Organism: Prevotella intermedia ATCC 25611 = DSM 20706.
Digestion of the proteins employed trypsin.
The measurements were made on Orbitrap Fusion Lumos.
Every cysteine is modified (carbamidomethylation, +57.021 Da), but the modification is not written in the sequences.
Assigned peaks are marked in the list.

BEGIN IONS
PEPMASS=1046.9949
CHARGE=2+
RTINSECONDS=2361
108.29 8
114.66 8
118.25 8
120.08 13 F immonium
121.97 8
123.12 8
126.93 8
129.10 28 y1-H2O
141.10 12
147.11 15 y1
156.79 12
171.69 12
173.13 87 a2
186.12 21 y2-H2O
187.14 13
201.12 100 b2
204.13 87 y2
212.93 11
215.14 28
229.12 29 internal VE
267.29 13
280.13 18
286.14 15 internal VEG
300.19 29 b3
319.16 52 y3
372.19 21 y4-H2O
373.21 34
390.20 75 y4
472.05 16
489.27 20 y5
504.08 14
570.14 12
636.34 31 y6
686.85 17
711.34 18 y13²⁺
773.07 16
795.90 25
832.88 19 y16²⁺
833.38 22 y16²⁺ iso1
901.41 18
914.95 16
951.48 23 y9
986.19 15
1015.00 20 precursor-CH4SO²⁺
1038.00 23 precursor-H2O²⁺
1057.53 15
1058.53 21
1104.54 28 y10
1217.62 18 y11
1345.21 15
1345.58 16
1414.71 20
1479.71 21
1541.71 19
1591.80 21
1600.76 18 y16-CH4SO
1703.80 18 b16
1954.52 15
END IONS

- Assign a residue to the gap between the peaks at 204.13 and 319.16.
  The interval measures 115.03 and matches aspartate (D), residue mass 115.03.

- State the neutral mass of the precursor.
  2091.975 Da, the result of (m/z minus 1.00728) times 2.

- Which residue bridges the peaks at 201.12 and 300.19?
  The spacing of 99.07 matches valine (V), whose residue mass is 99.07.

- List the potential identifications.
  TVVEGEGGM[Oxidation]IH[Oxidation]SDIFVADGK (90%)

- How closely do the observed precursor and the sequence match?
  The calculated m/z comes out at 1046.9964, for an error of -1.5 ppm.

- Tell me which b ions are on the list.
  b2, b3 and b16.

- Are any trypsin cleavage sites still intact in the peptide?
  Missed cleavages: none.